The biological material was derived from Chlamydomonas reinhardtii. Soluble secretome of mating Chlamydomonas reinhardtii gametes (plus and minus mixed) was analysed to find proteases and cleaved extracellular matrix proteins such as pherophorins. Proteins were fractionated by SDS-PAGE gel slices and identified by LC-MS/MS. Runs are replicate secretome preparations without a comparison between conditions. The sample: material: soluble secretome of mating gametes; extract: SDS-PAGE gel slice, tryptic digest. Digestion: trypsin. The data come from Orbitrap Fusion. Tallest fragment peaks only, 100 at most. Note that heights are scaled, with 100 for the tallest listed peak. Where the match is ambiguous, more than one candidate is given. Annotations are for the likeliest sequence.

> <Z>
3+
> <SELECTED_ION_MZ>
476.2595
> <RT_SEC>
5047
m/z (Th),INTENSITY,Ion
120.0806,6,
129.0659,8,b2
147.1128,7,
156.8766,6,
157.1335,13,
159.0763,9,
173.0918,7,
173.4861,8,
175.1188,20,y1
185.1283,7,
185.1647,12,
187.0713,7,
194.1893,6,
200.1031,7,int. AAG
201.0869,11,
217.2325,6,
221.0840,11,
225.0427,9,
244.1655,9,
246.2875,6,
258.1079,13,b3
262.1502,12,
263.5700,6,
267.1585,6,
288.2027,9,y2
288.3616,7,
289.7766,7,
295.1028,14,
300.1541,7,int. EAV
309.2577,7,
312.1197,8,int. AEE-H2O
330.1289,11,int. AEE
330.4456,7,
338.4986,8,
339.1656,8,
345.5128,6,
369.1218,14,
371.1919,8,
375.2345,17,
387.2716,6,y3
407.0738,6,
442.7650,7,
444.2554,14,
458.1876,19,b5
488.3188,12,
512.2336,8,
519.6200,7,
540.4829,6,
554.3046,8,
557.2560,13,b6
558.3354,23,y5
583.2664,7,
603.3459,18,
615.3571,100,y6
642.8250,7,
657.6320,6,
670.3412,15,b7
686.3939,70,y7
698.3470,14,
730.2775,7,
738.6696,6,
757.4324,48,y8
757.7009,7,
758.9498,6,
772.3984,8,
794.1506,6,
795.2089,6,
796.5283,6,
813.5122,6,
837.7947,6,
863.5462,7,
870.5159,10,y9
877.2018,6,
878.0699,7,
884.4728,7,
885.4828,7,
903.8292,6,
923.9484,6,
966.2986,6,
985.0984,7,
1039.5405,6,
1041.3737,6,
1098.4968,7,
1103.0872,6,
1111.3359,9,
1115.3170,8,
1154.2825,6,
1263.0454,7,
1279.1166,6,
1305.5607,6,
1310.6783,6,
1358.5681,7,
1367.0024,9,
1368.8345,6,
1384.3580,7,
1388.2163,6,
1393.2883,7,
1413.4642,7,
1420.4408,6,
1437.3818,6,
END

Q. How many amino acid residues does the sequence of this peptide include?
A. 15 amino acid residues.

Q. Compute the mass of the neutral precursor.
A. 1425.757 Da, which is the difference m/z − 1.00728 multiplied by 3.

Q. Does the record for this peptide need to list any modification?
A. No, none.

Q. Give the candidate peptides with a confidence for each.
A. GAEEAVLAAGGNVLR (very strong)

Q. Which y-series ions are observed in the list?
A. y1, y2, y3, y5, y6, y7, y8 and y9.

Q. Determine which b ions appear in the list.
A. b2, b3, b5, b6 and b7.

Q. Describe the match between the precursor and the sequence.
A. By calculation the m/z is 476.2598, which means an error of -0.6 ppm.